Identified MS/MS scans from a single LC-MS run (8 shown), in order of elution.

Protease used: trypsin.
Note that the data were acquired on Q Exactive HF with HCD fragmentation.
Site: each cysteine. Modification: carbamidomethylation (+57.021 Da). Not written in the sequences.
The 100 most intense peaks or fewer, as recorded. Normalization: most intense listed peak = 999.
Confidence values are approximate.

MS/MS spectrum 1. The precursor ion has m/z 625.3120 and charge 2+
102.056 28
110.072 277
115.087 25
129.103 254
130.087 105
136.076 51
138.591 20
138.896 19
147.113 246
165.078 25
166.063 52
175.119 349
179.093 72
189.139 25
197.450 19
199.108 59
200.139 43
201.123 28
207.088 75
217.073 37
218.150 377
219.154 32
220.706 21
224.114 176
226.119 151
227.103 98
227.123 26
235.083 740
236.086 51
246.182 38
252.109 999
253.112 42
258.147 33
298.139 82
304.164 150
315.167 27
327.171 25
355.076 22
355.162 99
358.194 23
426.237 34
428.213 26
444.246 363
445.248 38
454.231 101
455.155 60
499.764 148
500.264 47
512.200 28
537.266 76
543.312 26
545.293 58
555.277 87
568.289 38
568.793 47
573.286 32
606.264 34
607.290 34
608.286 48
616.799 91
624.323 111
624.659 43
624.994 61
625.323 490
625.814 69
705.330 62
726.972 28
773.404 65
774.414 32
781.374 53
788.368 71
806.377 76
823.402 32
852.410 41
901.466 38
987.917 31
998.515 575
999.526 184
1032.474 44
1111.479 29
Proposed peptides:
* NHPQEVTPEAK (confidence 99%)
Termini: one end was not made by the enzyme
Stretches of unproven order: P8-E9
Ions assigned:
* 102.06 = imm(E)
* 110.07 = imm(H)
* 129.10 = y1-H2O
* 130.09 = y1-NH3
* 147.11 = y1
* 199.11 = int. TP
* 200.14 = y2-H2O
* 201.12 = y2-NH3
* 218.15 = y2
* 219.15 = y2 iso1
* 224.11 = a2
* 226.12 = int. PQ
* 227.10 = int. PE
* 227.12 = int. PQ iso1
* 235.08 = b2-NH3
* 236.09 = b2-NH3 iso1
* 252.11 = b2
* 253.11 = b2 iso1
* 298.14 = int. PEA
* 355.16 = int. PQE
* 426.24 = y4-H2O
* 444.25 = y4
* 445.25 = y4 iso1
* 454.23 = int. PQEV
* 499.76 = y9++
* 500.26 = y9++ iso1
* 545.29 = y5
* 555.28 = int. PQEVT
* 568.29 = y10++
* 568.79 = y10++ iso1
* 606.26 = b5
* 616.80 = parent-NH3++
* 705.33 = b6
* 773.40 = y7
* 774.41 = y7 iso1
* 788.37 = b7-H2O
* 806.38 = b7
* 901.47 = y8
* 998.52 = y9
* 999.53 = y9 iso1
* 1032.47 = b9

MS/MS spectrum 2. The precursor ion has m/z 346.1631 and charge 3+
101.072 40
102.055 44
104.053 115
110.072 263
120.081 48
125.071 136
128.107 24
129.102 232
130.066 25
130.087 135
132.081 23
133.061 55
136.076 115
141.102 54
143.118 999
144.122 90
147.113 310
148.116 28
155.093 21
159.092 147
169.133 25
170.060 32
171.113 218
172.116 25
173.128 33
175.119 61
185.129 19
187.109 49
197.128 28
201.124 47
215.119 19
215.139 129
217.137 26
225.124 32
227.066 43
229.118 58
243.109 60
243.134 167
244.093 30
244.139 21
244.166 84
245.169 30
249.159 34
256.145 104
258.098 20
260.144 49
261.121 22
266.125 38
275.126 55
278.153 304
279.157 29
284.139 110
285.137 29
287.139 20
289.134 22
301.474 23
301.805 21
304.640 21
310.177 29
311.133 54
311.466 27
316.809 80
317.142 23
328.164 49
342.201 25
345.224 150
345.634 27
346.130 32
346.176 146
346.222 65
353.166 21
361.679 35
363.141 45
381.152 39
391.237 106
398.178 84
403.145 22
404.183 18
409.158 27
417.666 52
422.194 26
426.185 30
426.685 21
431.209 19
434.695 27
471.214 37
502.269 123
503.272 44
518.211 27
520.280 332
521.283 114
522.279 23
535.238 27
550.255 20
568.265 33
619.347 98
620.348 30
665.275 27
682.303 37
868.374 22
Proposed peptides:
* APWFHHQN (confidence 90%)
Termini: one end was not made by the enzyme
Stretches of unproven order: A1-P2
Ions assigned:
* 101.07 = imm(Q)
* 110.07 = imm(H)
* 120.08 = imm(F)
* 133.06 = y1
* 141.10 = a2
* 159.09 = imm(W)
* 243.11 = y2-H2O
* 244.09 = y2-NH3
* 261.12 = y2
* 381.15 = y3-NH3
* 398.18 = y3
* 426.19 = y6-NH3++
* 426.69 = y6-NH3++ iso1
* 434.70 = y6++
* 518.21 = y4-NH3
* 535.24 = y4
* 665.28 = y5-NH3
* 682.30 = y5
* 868.37 = y6

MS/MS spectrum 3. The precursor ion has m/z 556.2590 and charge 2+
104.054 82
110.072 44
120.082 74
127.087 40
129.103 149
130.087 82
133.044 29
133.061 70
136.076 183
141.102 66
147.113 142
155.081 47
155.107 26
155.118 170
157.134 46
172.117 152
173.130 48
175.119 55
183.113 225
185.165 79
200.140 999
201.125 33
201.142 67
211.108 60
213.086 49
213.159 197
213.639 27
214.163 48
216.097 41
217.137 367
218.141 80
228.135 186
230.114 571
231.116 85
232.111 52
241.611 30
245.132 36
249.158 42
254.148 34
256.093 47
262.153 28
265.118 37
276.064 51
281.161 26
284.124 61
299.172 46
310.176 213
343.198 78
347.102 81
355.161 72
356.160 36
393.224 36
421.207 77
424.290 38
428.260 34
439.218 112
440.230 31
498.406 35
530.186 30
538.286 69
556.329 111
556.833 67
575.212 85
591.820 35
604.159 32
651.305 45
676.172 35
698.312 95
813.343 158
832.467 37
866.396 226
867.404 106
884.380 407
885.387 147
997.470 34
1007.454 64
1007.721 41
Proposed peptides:
* NLADCVEYK (confidence 99%)
Termini: one end was not made by the enzyme
Stretches of unproven order: none
Ions assigned:
* 129.10 = y1-H2O
* 130.09 = y1-NH3
* 133.04 = imm(C(cam))
* 136.08 = imm(Y)
* 147.11 = y1
* 200.14 = a2
* 201.14 = a2 iso1
* 211.11 = b2-NH3
* 228.14 = b2
* 276.06 = int. DC
* 281.16 = b3-H2O
* 299.17 = b3
* 310.18 = y2
* 347.10 = int. ADC
* 421.21 = y3-H2O
* 439.22 = y3
* 538.29 = y4
* 698.31 = y5
* 813.34 = y6
* 884.38 = y7
* 885.39 = y7 iso1
* 997.47 = y8

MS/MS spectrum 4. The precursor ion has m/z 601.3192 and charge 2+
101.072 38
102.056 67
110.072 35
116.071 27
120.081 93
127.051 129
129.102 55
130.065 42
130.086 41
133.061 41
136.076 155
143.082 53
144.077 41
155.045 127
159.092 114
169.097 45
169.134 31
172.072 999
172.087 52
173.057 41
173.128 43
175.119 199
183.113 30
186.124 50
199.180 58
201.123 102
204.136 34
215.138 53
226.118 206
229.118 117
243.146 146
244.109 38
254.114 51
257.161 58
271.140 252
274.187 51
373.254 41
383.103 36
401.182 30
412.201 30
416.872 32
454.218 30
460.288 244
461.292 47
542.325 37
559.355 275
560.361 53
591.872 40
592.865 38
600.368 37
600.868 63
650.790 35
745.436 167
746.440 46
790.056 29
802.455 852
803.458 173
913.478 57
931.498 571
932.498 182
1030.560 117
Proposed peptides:
* GNVEGWVSVVR (confidence 99%)
Stretches of unproven order: G1-N2
Ions assigned:
* 102.06 = imm(E)
* 144.08 = a2
* 155.05 = b2-NH3
* 159.09 = imm(W)
* 172.07 = b2
* 175.12 = y1
* 201.12 = int. VE-CO
* 229.12 = int. VE
* 243.15 = a3
* 244.11 = int. GW
* 254.11 = b3-NH3
* 257.16 = y2-NH3
* 271.14 = b3
* 274.19 = y2
* 373.25 = y3
* 460.29 = y4
* 461.29 = y4 iso1
* 542.33 = y5-NH3
* 559.36 = y5
* 560.36 = y5 iso1
* 745.44 = y6
* 746.44 = y6 iso1
* 802.46 = y7
* 803.46 = y7 iso1
* 931.50 = y8
* 932.50 = y8 iso1
* 1030.56 = y9

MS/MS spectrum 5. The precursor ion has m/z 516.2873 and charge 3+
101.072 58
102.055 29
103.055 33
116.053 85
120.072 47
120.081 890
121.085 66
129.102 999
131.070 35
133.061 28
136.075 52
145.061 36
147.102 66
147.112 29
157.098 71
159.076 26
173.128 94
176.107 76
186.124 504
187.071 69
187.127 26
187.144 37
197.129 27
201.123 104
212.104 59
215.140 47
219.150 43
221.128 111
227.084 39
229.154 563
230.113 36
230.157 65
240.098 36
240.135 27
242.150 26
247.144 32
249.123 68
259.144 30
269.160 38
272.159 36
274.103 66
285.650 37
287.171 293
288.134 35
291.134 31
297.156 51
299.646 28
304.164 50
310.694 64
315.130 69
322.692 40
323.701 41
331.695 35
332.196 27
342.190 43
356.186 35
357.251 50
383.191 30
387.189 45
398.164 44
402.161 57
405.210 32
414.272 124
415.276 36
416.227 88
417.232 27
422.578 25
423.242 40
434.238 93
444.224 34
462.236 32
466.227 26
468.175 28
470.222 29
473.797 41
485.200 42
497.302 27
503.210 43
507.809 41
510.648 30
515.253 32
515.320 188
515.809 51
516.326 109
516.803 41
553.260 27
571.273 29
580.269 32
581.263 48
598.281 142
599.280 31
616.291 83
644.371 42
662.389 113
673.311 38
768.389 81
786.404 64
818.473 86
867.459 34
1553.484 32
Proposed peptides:
* LSGEQTIGVFTGKPL (confidence 99%)
Termini: one end was not made by the enzyme
Stretches of unproven order: L1-S2, G3-E4, Q5-T6, F10-T11, P14-L15
Ions assigned:
* 101.07 = imm(Q)
* 102.06 = imm(E)
* 120.08 = imm(F)
* 121.09 = imm(F) iso1
* 173.13 = a2
* 201.12 = b2
* 229.15 = y2
* 230.16 = y2 iso1
* 240.14 = b3-H2O
* 269.16 = int. TGK-H2O
* 272.16 = int. TIG
* 274.10 = int. SGE
* 287.17 = int. TGK
* 304.16 = int. GVF
* 315.13 = int. GEQ
* 322.69 = y6-H2O++
* 331.70 = y6++
* 332.20 = y6++ iso1
* 357.25 = y3
* 387.19 = b4
* 402.16 = int. SGEQ
* 414.27 = y4
* 415.28 = y4 iso1
* 434.24 = int. FTGK
* 497.30 = y5-H2O
* 507.81 = y10-H2O++
* 598.28 = b6-H2O
* 599.28 = b6-H2O iso1
* 616.29 = b6
* 644.37 = y6-H2O
* 662.39 = y6
* 768.39 = b8-H2O
* 786.40 = b8
* 818.47 = y8
* 867.46 = b9-H2O

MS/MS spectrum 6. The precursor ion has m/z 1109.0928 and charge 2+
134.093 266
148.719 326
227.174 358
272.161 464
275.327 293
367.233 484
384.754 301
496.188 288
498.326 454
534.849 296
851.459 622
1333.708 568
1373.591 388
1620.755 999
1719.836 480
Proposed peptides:
* VATILVGDDPASQVYLNSQVK (confidence 90%)
Termini: one end was not made by the enzyme
Stretches of unproven order: V1-T3, G7-D9, P10-V14, Y15-K21
Ions assigned:
* 227.17 = int. IL
* 272.16 = b3
* 367.23 = b4-H2O
* 498.33 = b5
* 851.46 = y7
* 1333.71 = y12
* 1620.76 = y15
* 1719.84 = y16

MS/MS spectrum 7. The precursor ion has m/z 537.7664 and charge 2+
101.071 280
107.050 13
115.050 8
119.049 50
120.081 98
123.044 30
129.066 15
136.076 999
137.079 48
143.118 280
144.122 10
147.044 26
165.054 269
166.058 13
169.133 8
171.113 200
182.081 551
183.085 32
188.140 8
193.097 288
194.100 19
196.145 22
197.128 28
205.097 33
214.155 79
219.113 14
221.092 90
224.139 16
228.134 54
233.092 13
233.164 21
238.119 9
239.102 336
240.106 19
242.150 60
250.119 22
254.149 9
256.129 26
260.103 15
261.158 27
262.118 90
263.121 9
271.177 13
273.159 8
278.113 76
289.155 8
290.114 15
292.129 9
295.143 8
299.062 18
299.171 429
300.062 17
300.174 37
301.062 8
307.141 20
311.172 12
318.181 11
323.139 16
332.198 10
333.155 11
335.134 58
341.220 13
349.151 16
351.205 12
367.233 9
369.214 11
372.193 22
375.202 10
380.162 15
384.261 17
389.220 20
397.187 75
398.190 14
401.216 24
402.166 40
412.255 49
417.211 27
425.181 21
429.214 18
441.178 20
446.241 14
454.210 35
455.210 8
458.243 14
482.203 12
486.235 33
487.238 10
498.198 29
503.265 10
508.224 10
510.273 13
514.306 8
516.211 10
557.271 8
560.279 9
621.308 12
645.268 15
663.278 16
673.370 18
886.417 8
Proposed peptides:
* AVQIFGGYGY (confidence 99%)
Termini: one end was not made by the enzyme
Stretches of unproven order: A1-V2
Ions assigned:
* 101.07 = imm(Q)
* 115.05 = int. GG
* 120.08 = imm(F)
* 136.08 = imm(Y)
* 137.08 = imm(Y) iso1
* 143.12 = a2
* 144.12 = a2 iso1
* 171.11 = b2
* 182.08 = y1
* 183.09 = y1 iso1
* 205.10 = int. FG
* 214.16 = int. QI-CO
* 221.09 = y2-H2O
* 228.13 = int. VQ
* 233.16 = int. IF-CO
* 239.10 = y2
* 240.11 = y2 iso1
* 242.15 = int. QI
* 261.16 = int. IF
* 262.12 = int. FGG
* 263.12 = int. FGG iso1
* 271.18 = a3
* 278.11 = int. GGY
* 299.17 = b3
* 300.17 = b3 iso1
* 318.18 = int. IFG
* 335.13 = int. GGYG
* 341.22 = int. VQI
* 375.20 = int. IFGG
* 384.26 = a4
* 389.22 = int. QIF
* 402.17 = y3
* 412.26 = b4
* 425.18 = int. FGGY
* 441.18 = y4-H2O
* 446.24 = int. QIFG
* 516.21 = y5
* 663.28 = y6
* 673.37 = b7

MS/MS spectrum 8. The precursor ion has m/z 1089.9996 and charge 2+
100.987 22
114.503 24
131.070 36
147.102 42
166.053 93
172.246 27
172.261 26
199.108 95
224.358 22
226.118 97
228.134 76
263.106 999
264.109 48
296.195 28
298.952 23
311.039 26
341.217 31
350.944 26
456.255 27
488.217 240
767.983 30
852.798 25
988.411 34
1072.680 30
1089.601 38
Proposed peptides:
* VQIFDTLMDLDDDGIPQPM(ox) (confidence 90%)
Termini: one end was not made by the enzyme
Stretches of unproven order: V1-Q2, F4-I15, P16-Q17
Ions assigned:
* 166.05 = y1
* 199.11 = y2-CH4SO
* 226.12 = int. PQ
* 228.13 = b2
* 263.11 = y2
* 264.11 = y2 iso1
* 341.22 = b3
* 488.22 = y4